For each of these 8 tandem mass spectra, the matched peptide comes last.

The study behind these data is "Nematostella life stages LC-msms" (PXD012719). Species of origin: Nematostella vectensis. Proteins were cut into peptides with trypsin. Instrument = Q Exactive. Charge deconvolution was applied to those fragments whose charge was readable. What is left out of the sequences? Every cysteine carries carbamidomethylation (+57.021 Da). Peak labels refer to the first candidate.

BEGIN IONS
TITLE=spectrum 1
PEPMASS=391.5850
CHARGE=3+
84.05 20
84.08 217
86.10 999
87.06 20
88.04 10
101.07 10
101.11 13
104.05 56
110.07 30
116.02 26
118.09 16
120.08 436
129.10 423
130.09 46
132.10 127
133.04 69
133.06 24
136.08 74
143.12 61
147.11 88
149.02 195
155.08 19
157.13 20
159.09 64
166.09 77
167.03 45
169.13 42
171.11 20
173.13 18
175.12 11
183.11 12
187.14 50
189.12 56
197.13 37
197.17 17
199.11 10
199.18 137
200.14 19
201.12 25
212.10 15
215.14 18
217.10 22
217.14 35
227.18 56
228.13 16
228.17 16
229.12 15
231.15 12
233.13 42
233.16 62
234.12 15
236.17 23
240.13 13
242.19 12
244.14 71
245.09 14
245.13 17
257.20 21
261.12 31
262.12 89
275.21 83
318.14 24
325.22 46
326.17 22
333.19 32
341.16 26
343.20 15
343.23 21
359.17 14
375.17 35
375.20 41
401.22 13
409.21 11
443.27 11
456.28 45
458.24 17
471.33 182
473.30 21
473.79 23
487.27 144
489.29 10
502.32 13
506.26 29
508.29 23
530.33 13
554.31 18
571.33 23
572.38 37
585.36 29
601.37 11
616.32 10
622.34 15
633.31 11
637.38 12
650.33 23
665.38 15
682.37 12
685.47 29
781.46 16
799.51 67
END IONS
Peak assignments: 147.11 (y1) | 275.21 (y2) | 471.33 (y4) | 236.17 (y4^2) | 572.38 (y5) | 685.47 (y6) | 343.23 (y6^2) | 799.51 (y7) | 473.79 (y8^2) | 530.33 (y9^2) | 227.18 (b2) | 601.37 (b5) | 129.10 (y1-H2O) | 130.09 (y1-NH3) | 257.20 (y2-H2O) | 781.46 (b7-H2O) | 199.18 (a2) | 169.13 (int. PV-CO) | 171.11 (int. TP-CO) | 187.14 (int. LT-CO) | 197.13 (int. PV) | 199.11 (int. TP) | 200.14 (int. NL-CO) | 215.14 (int. LT) | 228.13 (int. NL) | 228.17 (int. VK) | 234.12 (int. FN-CO) | 262.12 (int. FN) | 325.22 (int. PVK) | 375.20 (int. LFN) | 84.08 (imm K-NH3) | 86.10 (imm L/I) | 87.06 (imm N) | 101.11 (imm K) | 120.08 (imm F)
Top candidate: ILFNLTPVKK
Est. probability: 99%
Monoisotopic mass: 1171.7329 Da; Precursor mass error: +0.2 ppm; Cleavages seen: 8 of 9; Source protein: Uncharacterized protein (NEMVEDRAFT_v1g211304, A7SF37); Residues: 482-491

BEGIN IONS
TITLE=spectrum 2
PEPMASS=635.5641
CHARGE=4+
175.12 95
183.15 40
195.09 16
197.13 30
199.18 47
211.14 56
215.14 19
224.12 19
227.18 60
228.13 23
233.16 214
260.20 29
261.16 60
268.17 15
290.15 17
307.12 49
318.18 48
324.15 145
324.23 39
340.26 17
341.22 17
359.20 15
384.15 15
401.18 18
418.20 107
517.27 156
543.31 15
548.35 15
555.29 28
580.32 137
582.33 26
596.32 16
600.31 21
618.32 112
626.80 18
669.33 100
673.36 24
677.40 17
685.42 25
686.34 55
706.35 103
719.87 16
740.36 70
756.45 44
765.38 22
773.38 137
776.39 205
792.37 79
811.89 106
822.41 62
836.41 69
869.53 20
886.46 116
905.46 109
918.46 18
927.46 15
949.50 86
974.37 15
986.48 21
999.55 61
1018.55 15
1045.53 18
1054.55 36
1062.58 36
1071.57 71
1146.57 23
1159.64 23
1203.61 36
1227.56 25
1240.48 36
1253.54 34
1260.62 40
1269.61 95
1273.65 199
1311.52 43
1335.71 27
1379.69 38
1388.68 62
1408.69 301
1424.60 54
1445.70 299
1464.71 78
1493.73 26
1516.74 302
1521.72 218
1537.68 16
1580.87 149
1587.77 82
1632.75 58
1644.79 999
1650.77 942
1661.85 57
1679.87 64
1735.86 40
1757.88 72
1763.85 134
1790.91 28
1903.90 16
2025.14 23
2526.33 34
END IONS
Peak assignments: 175.12 (y1) | 290.15 (y2) | 418.20 (y3) | 517.27 (y4) | 618.32 (y5) | 776.39 (y7) | 227.18 (b2) | 340.26 (b3) | 548.35 (b5) | 677.40 (b6) | 1045.53 (b9) | 1146.57 (b10) | 1203.61 (b11) | 1260.62 (b12) | 1464.71 (b14) | 1521.72 (b15) | 1650.77 (b16) | 1763.85 (b17) | 401.18 (y3-NH3) | 600.31 (y5-H2O) | 1632.75 (b16-H2O) | 1903.90 (b19-H2O) | 199.18 (a2) | 1493.73 (a15) | 1735.86 (a17)
Top candidate: LLIAHEACHTGGFGGEIASTVQDR
Est. probability: 99%
Monoisotopic mass: 2538.2285 Da; Precursor mass error: -0.5 ppm; Cleavages seen: 17 of 23; Source protein: 3-methyl-2-oxobutanoate dehydrogenase (2-methylpropanoyl-transferring) (NEMVEDRAFT_v1g222088, A7T476); Residues: 232-255

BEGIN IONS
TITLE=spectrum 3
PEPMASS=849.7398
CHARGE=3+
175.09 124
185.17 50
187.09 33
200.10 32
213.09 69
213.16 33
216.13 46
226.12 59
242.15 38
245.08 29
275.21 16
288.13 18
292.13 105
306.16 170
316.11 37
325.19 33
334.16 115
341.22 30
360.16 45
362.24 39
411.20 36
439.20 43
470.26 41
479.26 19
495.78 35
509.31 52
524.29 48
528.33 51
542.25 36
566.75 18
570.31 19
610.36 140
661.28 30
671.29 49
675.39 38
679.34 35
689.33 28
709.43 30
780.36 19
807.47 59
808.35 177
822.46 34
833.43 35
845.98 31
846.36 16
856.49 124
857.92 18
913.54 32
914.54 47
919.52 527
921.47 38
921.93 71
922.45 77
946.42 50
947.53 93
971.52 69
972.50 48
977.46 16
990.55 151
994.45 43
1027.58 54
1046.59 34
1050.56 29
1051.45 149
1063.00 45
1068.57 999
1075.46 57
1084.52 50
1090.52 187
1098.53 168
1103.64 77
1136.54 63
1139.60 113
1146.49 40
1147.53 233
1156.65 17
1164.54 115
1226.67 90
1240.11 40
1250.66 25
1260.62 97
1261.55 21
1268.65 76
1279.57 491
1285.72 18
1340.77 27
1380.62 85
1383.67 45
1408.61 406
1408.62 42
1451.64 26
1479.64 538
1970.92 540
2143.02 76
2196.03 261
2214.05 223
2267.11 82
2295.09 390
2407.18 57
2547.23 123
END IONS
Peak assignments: 275.21 (y2) | 362.24 (y3) | 509.31 (y4) | 610.36 (y5) | 709.43 (y6) | 856.49 (y7) | 971.52 (y8) | 1068.57 (y9) | 1139.60 (y10) | 570.31 (y10^2) | 1268.65 (y11) | 1383.67 (y12) | 2143.02 (y18) | 2214.05 (y19) | 334.16 (b2) | 542.25 (b4) | 671.29 (b5) | 808.35 (b6) | 1051.45 (b8) | 1164.54 (b9) | 1279.57 (b10) | 1408.61 (b11) | 1479.64 (b12) | 846.36 (b14^2) | 1050.56 (y9-H2O) | 1063.00 (y18-H2O^2) | 2196.03 (y19-H2O) | 1098.53 (y19-H2O^2) | 1261.55 (b10-H2O) | 306.16 (a2) | 780.36 (a6) | 1136.54 (a9) | 1380.62 (a11) | 1451.64 (a12) | 213.09 (int. PD) | 216.13 (int. SK) | 245.08 (int. DE) | 316.11 (int. DEA) | 360.16 (int. PDF)
Top candidate: FWAHEHWGLDEAPDFVTFSKK
Est. probability: 99%
Monoisotopic mass: 2546.2019 Da; Precursor mass error: -1.7 ppm; Cleavages seen: 17 of 20; Source protein: (S)-3-amino-2-methylpropionate transaminase (NEMVEDRAFT_v1g227385, A7SPT6); Residues: 293-313

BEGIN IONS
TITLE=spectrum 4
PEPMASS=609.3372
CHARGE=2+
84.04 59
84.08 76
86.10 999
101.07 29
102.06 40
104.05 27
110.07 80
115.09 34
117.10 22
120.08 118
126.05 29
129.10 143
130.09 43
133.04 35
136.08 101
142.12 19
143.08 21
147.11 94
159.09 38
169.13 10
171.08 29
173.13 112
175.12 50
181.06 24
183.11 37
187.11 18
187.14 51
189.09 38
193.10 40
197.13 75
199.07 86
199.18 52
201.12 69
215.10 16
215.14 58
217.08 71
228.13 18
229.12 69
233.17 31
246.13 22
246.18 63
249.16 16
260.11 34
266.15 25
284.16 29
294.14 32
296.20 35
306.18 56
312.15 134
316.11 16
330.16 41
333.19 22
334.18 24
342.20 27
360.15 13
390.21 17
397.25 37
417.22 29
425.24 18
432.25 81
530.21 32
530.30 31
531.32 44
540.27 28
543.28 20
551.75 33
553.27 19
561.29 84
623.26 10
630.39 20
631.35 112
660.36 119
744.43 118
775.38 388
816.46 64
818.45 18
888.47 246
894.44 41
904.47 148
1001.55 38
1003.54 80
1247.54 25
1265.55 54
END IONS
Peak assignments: 175.12 (y1) | 417.22 (y3) | 530.30 (y4) | 631.35 (y5) | 744.43 (y6) | 904.47 (y7) | 1003.54 (y8) | 215.14 (b2) | 197.13 (b2-H2O) | 296.20 (b3-H2O) | 187.14 (a2) | 84.04 (imm Q-NH3) | 86.10 (imm L/I) | 101.07 (imm Q) | 133.04 (imm C(cam))
Top candidate: ITVCLTIQNR
Est. probability: 99%
Monoisotopic mass: 1216.6598 Da; Precursor mass error: +0.0 ppm; Cleavages seen: 7 of 9; Source protein: Large ribosomal subunit protein uL11 (NEMVEDRAFT_v1g176975, A7REW3); Residues: 58-67

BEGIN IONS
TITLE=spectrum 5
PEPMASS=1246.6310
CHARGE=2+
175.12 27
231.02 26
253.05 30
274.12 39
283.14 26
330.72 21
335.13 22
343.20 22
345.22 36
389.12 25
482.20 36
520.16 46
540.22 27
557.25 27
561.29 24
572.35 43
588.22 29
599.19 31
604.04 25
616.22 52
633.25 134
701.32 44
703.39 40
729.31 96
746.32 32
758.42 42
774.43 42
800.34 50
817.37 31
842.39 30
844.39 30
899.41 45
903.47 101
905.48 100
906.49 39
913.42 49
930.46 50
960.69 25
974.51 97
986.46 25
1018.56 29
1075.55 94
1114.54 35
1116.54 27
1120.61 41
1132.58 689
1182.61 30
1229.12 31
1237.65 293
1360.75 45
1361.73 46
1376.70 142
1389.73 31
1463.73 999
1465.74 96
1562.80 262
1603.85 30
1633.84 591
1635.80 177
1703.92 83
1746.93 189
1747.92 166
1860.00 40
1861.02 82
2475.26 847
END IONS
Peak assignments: 175.12 (y1) | 345.22 (y3) | 572.35 (y5) | 703.39 (y6) | 774.43 (y7) | 903.47 (y8) | 974.51 (y9) | 1075.55 (y10) | 1132.58 (y11) | 1376.70 (y13) | 1463.73 (y14) | 1562.80 (y15) | 1633.84 (y16) | 1746.93 (y17) | 1860.00 (y18) | 274.12 (b2) | 633.25 (b5) | 746.32 (b6) | 930.46 (b8) | 1116.54 (b10) | 616.22 (b5-NH3) | 729.31 (b6-NH3) | 842.39 (b7-NH3) | 913.42 (b8-NH3) | 343.20 (int. IGTA) | 389.12 (int. CNN) | 520.16 (int. CNNM) | 1861.02 (y18 13C)
Top candidate: ICNNMLLAVSMIGTAEAMNLGIR
Est. probability: 99%
Monoisotopic mass: 2491.2419 Da; Precursor mass error: +2.2 ppm; Cleavages seen: 16 of 22; Source protein: 3-hydroxyisobutyrate dehydrogenase (NEMVEDRAFT_v1g178116, A7RHX8); Residues: 203-225

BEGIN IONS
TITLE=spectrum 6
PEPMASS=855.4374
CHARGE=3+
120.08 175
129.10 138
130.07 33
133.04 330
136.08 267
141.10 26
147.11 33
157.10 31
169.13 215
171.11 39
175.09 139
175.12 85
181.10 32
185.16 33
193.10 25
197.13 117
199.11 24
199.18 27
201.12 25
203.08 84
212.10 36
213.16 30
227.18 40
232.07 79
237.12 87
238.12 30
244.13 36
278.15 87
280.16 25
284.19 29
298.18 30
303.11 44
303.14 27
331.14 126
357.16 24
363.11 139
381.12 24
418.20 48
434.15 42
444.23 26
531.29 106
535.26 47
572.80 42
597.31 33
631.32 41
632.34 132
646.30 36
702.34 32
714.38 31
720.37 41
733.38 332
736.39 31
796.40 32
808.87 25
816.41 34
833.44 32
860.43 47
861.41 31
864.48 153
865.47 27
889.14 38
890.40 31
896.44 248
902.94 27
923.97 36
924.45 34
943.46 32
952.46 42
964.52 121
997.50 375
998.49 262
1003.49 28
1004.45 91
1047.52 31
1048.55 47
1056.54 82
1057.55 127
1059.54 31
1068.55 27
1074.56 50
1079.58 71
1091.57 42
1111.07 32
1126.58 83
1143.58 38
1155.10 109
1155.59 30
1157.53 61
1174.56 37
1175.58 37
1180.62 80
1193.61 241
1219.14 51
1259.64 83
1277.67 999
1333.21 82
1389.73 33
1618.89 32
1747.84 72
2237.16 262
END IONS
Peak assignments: 147.11 (y1) | 597.31 (y4) | 864.48 (y7) | 1079.58 (y10) | 1180.62 (y11) | 1277.67 (y12) | 212.10 (b2) | 1004.45 (b9) | 1174.56 (b11) | 129.10 (y1-H2O) | 531.29 (y10-H2O^2) | 1259.64 (y12-H2O) | 1091.57 (y20-NH3^2) | 1157.53 (b11-NH3) | 120.08 (imm F) | 136.08 (imm Y)
Top candidate: NPGPDNYFVLGLPTGGTPLGMYRK
Est. probability: 90%
Monoisotopic mass: 2563.2893 Da; Precursor mass error: +0.4 ppm; Cleavages seen: 9 of 23; Source protein: Glucosamine-6-phosphate isomerase (NEMVEDRAFT_v1g180131, A7RND1); Residues: 28-51

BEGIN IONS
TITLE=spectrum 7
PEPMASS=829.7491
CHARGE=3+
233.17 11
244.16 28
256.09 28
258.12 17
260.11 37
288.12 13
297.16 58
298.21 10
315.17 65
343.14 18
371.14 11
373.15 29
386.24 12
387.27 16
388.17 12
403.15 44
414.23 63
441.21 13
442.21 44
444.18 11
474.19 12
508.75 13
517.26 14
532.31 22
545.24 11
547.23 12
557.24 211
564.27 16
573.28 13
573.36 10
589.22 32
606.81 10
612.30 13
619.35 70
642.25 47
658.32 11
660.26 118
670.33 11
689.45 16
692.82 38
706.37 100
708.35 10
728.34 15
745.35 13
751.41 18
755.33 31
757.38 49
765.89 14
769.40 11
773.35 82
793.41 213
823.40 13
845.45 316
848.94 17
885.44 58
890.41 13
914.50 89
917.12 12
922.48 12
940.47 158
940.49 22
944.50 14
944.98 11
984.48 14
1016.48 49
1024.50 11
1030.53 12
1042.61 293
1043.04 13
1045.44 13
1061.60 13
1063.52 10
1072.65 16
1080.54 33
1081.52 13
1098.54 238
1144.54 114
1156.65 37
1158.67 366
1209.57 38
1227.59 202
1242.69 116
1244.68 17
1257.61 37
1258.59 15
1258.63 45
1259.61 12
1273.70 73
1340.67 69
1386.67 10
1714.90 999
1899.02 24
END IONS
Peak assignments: 689.45 (y6) | 1061.60 (y10) | 1158.67 (y11) | 1273.70 (y12) | 1714.90 (y17) | 914.50 (y18^2) | 1899.02 (y19) | 1043.04 (y20^2) | 403.15 (b4) | 589.22 (b5) | 660.26 (b6) | 773.35 (b7) | 848.94 (y17-H2O^2) | 256.09 (b3-H2O) | 642.25 (b6-H2O) | 755.33 (b7-H2O) | 745.35 (a7) | 288.12 (int. TGE) | 343.14 (int. PGGM) | 373.15 (int. GEW) | 442.21 (int. PGGMV) | 444.18 (int. GEWA) | 557.24 (int. PGGMVD)
Top candidate: DTGEWAIPGGMVDPGDTVSITLKK
Est. probability: 90%
Monoisotopic mass: 2486.2363 Da; Precursor mass error: -4.3 ppm; Cleavages seen: 8 of 23; Source protein: Nudix hydrolase domain-containing protein (NEMVEDRAFT_v1g136849, A7SXK7); Residues: 149-172

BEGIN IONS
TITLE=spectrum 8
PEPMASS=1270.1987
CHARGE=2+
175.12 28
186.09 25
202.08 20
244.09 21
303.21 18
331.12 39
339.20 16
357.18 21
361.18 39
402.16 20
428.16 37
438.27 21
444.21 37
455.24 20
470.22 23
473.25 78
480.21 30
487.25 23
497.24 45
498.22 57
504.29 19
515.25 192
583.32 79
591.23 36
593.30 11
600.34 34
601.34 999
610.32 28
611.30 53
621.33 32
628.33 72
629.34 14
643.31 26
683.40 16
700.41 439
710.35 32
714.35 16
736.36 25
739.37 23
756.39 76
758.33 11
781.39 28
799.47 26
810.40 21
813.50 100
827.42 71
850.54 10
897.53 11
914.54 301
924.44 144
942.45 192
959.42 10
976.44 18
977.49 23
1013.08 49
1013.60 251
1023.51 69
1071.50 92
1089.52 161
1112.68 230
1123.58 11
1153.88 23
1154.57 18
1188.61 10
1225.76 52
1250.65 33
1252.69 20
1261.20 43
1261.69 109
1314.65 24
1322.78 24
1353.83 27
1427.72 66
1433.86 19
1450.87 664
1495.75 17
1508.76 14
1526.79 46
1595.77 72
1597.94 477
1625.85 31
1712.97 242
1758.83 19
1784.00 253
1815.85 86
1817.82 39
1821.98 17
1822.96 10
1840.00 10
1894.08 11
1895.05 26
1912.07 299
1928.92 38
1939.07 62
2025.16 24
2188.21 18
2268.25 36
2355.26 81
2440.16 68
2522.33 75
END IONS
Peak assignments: 303.21 (y2) | 504.29 (y4) | 601.34 (y5) | 700.41 (y6) | 813.50 (y7) | 914.54 (y8) | 1013.60 (y9) | 1112.68 (y10) | 1225.76 (y11) | 1353.83 (y12) | 1450.87 (y13) | 1597.94 (y14) | 799.47 (y14^2) | 1712.97 (y15) | 1784.00 (y16) | 1912.07 (y17) | 2025.16 (y18) | 1013.08 (y18^2) | 2268.25 (y20) | 2355.26 (y21) | 515.25 (b5) | 628.33 (b6) | 756.39 (b7) | 827.42 (b8) | 942.45 (b9) | 1089.52 (b10) | 1314.65 (b12) | 1427.72 (b13) | 1526.79 (b14) | 1625.85 (b15) | 1840.00 (b17) | 1939.07 (b18) | 487.25 (y4-NH3) | 897.53 (y8-NH3) | 1433.86 (y13-NH3) | 1894.08 (y17-H2O) | 1895.05 (y17-NH3) | 497.24 (b5-H2O) | 498.22 (b5-NH3) | 610.32 (b6-H2O) | 611.30 (b6-NH3) | 739.37 (b7-NH3) | 810.40 (b8-NH3) | 924.44 (b9-H2O) | 1071.50 (b10-H2O) | 1508.76 (b14-H2O) | 1821.98 (b17-H2O) | 1822.96 (b17-NH3) | 1188.61 (b22-NH3^2) | 600.34 (a6) | 1261.20 (precursor-H2O^2) | 1261.69 (precursor-NH3^2) | 202.08 (int. SN) | 244.09 (int. NE) | 331.12 (int. SNE) | 339.20 (int. PQI) | 357.18 (int. NEI) | 438.27 (int. PQIV) | 444.21 (int. LSNE) | 455.24 (int. PSNR)
Top candidate: ALSNEIQADFPQIVVTIVPSNRK
Est. probability: 99%
Monoisotopic mass: 2538.3806 Da; Precursor mass error: +0.9 ppm; Cleavages seen: 18 of 22